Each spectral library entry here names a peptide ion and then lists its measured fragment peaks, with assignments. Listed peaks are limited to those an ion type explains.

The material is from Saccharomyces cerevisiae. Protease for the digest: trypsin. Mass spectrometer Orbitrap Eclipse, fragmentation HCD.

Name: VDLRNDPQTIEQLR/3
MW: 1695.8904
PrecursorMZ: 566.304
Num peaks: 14
215.138 15 int. TI
357.183 11 b6 2+
416.262 28 y3
469.741 12 b8 2+
499.263 39 int. DLRN
545.303 98 y4
658.386 57 y5
713.355 83 b6
741.902 37 y12 2+
759.435 100 y6
810.413 16 b7
938.461 17 b8
939.473 19 b8 iso1
1021.496 20 b9-H2O
ID confidence: firm

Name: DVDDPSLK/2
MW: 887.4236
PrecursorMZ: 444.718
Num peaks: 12
187.107 100 a2
215.102 10 b2
260.197 7 y2
280.165 4 int. PSL-H2O
298.176 4 int. PSL
347.229 5 y3
415.145 4 int. DDPS
426.271 5 y4-H2O
541.297 3 y5-H2O
559.308 8 y5
656.325 3 y6-H2O
674.335 54 y6
ID confidence: good

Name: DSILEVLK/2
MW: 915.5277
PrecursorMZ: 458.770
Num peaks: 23
173.127 12 int. SI-CO
175.070 27 a2
183.112 5 int. SI-H2O
185.052 4 b2-H2O
199.180 4 int. IL-CO
201.122 25 int. SI
203.066 17 b2
215.138 4 int. LE-CO
227.175 4 int. IL
229.118 7 int. EV
242.185 3 y2-H2O
243.133 17 int. LE
260.196 23 y2
298.139 13 b3-H2O
316.148 4 b3
342.202 24 int. LEV
356.216 9 int. ILE
359.264 19 y3
455.285 14 int. ILEV
470.297 6 y4-H2O
488.306 30 y4
601.390 100 y5
714.474 37 y6
ID confidence: firm

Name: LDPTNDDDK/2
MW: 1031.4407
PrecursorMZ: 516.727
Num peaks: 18
171.112 5 int. PT-CO
199.106 5 int. PT
201.122 24 a2
216.099 2 int. TN
229.117 23 b2
262.139 26 y2
377.165 5 y3
393.664 4 y7-H2O 2+
402.671 100 y7 2+
446.149 3 int. TNDD
543.202 21 int. PTNDD
606.235 19 y5
658.229 10 int. PTNDDD
689.265 3 y6-H2O
707.283 31 y6
786.321 6 y7-H2O
804.335 91 y7
919.366 8 y8
ID confidence: firm

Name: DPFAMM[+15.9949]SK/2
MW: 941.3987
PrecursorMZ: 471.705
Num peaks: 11
185.091 51 a2
213.085 32 b2
360.153 34 b3
381.179 22 y3
414.191 24 y7 2+
448.219 31 y4-CH4SO
512.220 52 y4
519.260 41 y5-CH4SO
583.257 100 y5
666.325 44 y6-CH4SO
730.324 83 y6
ID confidence: good